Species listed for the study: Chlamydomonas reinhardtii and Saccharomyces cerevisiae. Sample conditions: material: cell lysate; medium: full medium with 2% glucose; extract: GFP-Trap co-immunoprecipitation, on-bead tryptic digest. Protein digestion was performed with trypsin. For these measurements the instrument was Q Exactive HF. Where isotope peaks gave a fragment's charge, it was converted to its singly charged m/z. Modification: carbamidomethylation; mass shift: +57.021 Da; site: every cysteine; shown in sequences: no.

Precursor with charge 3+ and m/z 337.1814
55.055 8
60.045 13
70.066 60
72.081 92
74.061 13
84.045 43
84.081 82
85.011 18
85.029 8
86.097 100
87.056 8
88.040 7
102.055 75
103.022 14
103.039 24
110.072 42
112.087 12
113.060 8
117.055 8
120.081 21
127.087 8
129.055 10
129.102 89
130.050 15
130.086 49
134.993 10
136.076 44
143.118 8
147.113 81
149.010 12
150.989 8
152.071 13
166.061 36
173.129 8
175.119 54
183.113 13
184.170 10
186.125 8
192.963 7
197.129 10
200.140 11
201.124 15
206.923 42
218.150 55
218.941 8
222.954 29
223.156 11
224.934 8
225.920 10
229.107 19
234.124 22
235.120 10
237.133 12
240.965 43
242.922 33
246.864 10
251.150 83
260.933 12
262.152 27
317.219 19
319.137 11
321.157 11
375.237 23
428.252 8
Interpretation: IHPSEEVAK
Posterior probability: 98%
Mods: none
Molecular formula: C44H72N12O15
Monoisotopic mass: 1008.5240 Da
Error: -1.6 ppm
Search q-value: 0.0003
From protein: Sphingolipid C4-hydroxylase SUR2 (SUR2, P38992)
Taxon: Saccharomyces cerevisiae
Precursor neutral mass: 1008.522 Da
Peak identities:
60.045 → Imm-S
70.066 → Imm-P
72.081 → Imm-V
74.061 → y1²⁺
84.045 → Imm-E-H2O
84.081 → Imm-K-NH3
86.097 → Imm-L/I
102.055 → Imm-E
110.072 → Imm-H
129.102 → y1-H2O
130.086 → y1-NH3
147.113 → y1
200.140 → y2-H2O
201.124 → y2-NH3
218.150 → y2
223.156 → a2
251.150 → b2
317.219 → y3
428.252 → y4-H2O